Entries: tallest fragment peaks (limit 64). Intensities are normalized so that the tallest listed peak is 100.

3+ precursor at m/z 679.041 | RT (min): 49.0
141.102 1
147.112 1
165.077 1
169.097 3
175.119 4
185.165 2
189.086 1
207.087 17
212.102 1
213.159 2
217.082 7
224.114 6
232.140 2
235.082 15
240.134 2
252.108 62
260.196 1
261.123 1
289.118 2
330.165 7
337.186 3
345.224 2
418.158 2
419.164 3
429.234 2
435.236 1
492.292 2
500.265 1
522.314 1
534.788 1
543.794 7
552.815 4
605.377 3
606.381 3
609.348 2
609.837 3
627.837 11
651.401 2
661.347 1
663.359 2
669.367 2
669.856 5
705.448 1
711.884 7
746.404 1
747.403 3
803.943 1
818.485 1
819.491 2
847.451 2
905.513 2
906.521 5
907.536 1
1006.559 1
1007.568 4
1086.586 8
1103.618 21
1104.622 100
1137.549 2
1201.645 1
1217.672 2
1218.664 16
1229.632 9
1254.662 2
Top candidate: SELVLAPAPAPAATHSPLHR, probability 99%
Elemental formula: C91H147N27O26
Calculated monoisotopic mass: 2034.1011 Da
Protein: Sphingosine kinase 2 (Sphk2, Q9JIA7)
Neutral mass: 2034.101 Da
Order not fixed by the main ion series: S1-E2, P9-A10, P11-A13, P17-H19
Peak identities:
m/z 175.119: y1
m/z 522.314: y4
m/z 609.348: y5
m/z 746.404: y6
m/z 847.451: y7
m/z 1086.586: y10
m/z 543.794: y10 2+
m/z 1254.662: y12
m/z 627.837: y12 2+
m/z 663.359: y13 2+
m/z 711.884: y14 2+
m/z 747.403: y15 2+
m/z 803.943: y16 2+
m/z 217.082: b2
m/z 330.165: b3
m/z 429.234: b4
m/z 534.788: y10-H2O 2+
m/z 189.086: a2
Looks chimeric with: HNPTSNVLFLGR, 2+, precursor 677.86. Ions: y2 232.140, b2 252.108, y3 345.224, y4 492.292, y5 605.377, y7 818.485, y8 905.513, y10 1103.618

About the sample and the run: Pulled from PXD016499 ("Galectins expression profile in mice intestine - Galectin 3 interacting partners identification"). The analysed material came from Mus musculus. Conditions of this sample: strain: C57BL/6; material: jejunum enterocytes. The proteins had been digested by trypsin. The spectra were recorded with HCD fragmentation.